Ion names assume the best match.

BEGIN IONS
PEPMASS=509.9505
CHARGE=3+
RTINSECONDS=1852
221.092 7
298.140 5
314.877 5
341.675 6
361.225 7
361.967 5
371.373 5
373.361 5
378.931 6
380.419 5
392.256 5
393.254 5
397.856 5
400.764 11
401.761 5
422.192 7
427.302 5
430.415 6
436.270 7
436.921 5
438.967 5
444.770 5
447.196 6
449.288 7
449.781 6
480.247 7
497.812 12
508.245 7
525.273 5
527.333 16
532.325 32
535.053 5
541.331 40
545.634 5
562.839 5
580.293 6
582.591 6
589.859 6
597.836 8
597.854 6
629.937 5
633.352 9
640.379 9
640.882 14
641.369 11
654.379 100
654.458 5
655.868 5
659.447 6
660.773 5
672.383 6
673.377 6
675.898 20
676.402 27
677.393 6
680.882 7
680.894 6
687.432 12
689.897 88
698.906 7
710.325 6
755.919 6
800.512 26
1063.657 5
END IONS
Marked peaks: 221.092 = y2 | 298.140 = int. PEA | 400.764 = b7^2 | 447.196 = y4 | 449.288 = b8^2 | 497.812 = b9^2 | 508.245 = int. PPSPE | 532.325 = b10-H2O^2 | 541.331 = b10^2 | 589.859 = b11^2 | 654.379 = b12^2 | 680.894 = b13-H2O^2 | 687.432 = b6 | 689.897 = b13^2 | 710.325 = y7-H2O | 800.512 = b7 | 1063.657 = b10-H2O
Ranking:
#1 AARLFKLPPSPEAM: firm, 99%
Monoisotopic mass: 1526.8279 Da | Error: +1.1 ppm | Matched intensity: 53% | Protein: SAM and SH3 domain-containing protein 1 (Sash1, P59808) | Residues: 1217-1230 | Organism: Mus musculus | Precursor neutral mass: 1526.830 Da

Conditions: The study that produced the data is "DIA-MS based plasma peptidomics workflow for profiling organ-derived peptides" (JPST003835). The sample comes from Mus musculus. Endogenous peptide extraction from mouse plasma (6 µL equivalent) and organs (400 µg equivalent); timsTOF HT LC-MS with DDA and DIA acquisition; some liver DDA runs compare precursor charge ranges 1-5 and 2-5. Sample conditions: material: cerebellum; extract: endogenous peptide extract. Peptides analyzed as is, no protease digest. Instrument: timsTOF HT.